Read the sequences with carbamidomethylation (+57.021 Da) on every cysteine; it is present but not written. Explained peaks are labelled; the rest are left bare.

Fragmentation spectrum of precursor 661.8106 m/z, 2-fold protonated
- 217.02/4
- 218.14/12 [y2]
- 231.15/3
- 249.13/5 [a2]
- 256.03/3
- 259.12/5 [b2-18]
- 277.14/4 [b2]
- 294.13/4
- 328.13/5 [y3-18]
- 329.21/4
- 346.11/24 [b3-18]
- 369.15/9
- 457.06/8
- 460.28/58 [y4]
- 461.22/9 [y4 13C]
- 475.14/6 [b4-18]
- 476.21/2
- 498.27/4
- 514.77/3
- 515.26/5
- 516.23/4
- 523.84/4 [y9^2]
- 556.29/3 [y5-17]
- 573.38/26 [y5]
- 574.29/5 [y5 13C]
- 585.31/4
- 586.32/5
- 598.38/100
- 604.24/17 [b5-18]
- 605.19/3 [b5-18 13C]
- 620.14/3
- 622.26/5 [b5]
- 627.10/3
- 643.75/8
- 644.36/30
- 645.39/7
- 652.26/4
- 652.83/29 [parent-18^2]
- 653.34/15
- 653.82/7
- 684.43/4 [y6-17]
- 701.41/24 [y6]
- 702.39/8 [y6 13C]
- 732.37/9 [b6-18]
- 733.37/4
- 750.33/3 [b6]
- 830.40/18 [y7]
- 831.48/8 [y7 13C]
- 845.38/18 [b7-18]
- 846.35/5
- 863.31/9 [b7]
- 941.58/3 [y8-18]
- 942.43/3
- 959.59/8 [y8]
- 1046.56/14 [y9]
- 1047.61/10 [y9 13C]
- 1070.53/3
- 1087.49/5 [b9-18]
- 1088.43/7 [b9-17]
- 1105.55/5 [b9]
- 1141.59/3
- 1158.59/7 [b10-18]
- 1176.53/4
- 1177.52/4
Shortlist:
* EFSEEQLNQAK | 99%
Mass error: -6.3 ppm
Bonds covered: 7 of 10
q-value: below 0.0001
Organism: Prymnesium parvum
Stretches of unproven order: E1-F2, N8-Q9, A10-K11

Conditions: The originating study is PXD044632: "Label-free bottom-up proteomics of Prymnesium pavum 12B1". The biological source of the sample is Prymnesium parvum. Bottom-up label-free proteomics of the haptophyte alga Prymnesium parvum strain 12B1, aimed at finding tryptic peptides that confirm expression of the putative giant PKZILLA polyketide synthase proteins. One cell pellet was digested and injected three times as technical replicates. Experimental condition: strain: 12B1; material: lyophilized cell pellet; extract: tryptic peptides (urea/SDS lysate). Proteins were proteolysed with trypsin. Fragmentation by CID; spectra measured on Orbitrap Fusion. Fragment tolerance: 0.5 m/z.